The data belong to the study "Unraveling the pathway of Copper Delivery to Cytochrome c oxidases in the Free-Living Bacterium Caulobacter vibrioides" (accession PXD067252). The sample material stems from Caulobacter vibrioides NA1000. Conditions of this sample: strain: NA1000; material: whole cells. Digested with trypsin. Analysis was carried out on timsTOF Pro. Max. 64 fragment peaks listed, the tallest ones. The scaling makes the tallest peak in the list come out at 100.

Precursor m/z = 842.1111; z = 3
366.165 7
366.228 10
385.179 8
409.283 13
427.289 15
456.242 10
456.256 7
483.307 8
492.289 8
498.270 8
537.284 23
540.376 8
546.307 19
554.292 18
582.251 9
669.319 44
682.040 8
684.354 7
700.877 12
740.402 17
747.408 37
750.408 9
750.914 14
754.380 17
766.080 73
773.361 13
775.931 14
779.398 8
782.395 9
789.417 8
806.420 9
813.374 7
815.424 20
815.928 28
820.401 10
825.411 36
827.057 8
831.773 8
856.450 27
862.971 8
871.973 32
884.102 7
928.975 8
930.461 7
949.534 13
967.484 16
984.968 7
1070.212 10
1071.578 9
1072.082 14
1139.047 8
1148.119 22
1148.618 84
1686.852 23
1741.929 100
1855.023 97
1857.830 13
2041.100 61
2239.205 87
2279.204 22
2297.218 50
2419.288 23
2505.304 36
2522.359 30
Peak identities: [(546.307, "y11^2+"), (750.408, "y15^2+"), (1741.929, "y17"), (1855.023, "y18"), (2041.100, "y19"), (1071.578, "y20^2+"), (2239.205, "y21"), (1148.618, "y22^2+"), (766.080, "y22^3+"), (806.420, "y16-NH3^2+"), (2279.204, "y22-NH3"), (498.270, "int. PTWI"), (740.402, "int. PTWILE"), (750.914, "y15^2+ isotope"), (1072.082, "y20^2+ isotope")]
Match: DLGPTWILETGLHTGHLSAAGHLK
Assignment confidence: 0.90
Molecular formula: C114H178N32O33
Error: -4.7 ppm
Explained intensity: 44%
Source protein: Zn-dependent hydrolase, glyoxalase II family (CCNA_00483, A0A0H3C6Y7)
Protein's organism: Caulobacter vibrioides
Precursor neutral mass: 2523.311 Da
Residues whose order the peaks leave open: D1-L2, L8-E9, T10-H13, T14-K24